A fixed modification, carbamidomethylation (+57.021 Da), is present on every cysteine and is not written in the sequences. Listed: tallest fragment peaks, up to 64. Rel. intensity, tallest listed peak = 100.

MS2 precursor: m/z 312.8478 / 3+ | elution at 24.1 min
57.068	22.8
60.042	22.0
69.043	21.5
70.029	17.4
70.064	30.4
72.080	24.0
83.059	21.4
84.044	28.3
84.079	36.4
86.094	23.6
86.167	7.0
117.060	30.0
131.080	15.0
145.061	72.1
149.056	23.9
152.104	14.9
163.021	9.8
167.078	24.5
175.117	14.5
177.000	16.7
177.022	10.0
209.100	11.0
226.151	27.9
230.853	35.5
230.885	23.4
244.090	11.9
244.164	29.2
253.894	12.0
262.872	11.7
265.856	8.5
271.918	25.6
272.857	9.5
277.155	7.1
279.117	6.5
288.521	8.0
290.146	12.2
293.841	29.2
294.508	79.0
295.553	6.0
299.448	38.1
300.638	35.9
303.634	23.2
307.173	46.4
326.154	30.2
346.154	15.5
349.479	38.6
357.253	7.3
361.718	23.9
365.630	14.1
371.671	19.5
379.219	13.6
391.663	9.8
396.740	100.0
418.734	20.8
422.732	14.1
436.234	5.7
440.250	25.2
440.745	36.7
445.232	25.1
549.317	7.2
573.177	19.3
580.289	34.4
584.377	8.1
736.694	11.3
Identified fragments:
244.164  y2 +PK
357.253  y3 +L
584.377  y5 +VQ
396.740  y7 2+ +AH
440.250  y8 2+ +S
293.841  y8 3+
145.061  b2 +GS
580.289  b6
307.173  parent-NH3 3+
436.234  int. AHVQ
70.064  immonium P
72.080  immonium V
84.044  immonium Q-NH3
86.094  immonium L/I
Interpretation: GSAHVQLPK (0.90)
Molecular formula: C41H69N13O12
Explained intensity: 32%
Organism: Haloferax mediterranei
Order not shown by the fragments: A3-H4, V5-Q6, P8-K9

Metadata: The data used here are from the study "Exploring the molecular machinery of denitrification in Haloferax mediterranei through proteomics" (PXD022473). The specimen is from Haloferax mediterranei ATCC 33500. Recorded for this sample: strain: R-4 (ATCC 33500); material: membrane fraction (detergent micelles); genotype: wild type; treatment: anaerobic with 50 mM nitrate (denitrifying); time: 6 days anaerobic incubation; medium: 20% salt water with 0.5% yeast extract; extract: Triton X-100 solubilised membrane proteins; method: reversed-phase peptide LC, positive ESI QTOF, Auto MS/MS. Digestion enzyme: trypsin. Precursor fragmentation: CID.